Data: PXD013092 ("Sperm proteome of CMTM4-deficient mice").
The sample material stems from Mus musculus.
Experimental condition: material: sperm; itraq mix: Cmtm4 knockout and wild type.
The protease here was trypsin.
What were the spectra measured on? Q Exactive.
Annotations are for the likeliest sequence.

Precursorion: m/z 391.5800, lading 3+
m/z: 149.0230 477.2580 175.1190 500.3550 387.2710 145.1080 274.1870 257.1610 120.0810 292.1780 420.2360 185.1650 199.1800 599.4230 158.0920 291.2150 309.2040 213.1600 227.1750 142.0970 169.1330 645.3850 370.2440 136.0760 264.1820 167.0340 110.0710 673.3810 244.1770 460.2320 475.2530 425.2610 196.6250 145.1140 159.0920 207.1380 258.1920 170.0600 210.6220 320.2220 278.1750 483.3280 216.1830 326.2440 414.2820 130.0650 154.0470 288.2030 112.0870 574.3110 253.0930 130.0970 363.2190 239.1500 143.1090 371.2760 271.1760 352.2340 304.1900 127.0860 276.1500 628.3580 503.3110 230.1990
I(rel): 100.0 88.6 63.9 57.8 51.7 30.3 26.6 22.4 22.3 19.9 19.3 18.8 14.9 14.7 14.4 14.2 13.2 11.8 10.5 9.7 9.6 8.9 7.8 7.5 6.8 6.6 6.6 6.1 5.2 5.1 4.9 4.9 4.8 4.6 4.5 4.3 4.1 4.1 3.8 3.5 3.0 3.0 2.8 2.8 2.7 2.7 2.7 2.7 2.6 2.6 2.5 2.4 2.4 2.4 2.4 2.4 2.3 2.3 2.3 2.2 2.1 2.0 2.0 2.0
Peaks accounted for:
m/z 175.1190: y1
m/z 274.1870: y2
m/z 387.2710: y3
m/z 500.3550: y4
m/z 599.4230: y5
m/z 292.1780: b1
m/z 420.2360: b2
m/z 477.2580: b3
m/z 574.3110: b4
m/z 673.3810: b5
m/z 158.0920: y1-17
m/z 257.1610: y2-17
m/z 370.2440: y3-17
m/z 483.3280: y4-17
m/z 460.2320: b3-17
m/z 264.1820: a1
m/z 645.3850: a5
m/z 185.1650: int. VL-28
m/z 199.1800: int. LL-28
m/z 213.1600: int. VL
m/z 227.1750: int. LL
m/z 326.2440: int. VLL
m/z 112.0870: immonium R-17
m/z 120.0810: immonium F
m/z 145.1080: tag ion
Candidates, best first:
* [iTRAQ4plex]-FQGPVLLVR [99%]
Calculated monoisotopic mass: 1171.7199 Da; Precursor mass error: -1.5 ppm; Bond coverage: 8 of 8; Organism: Mus musculus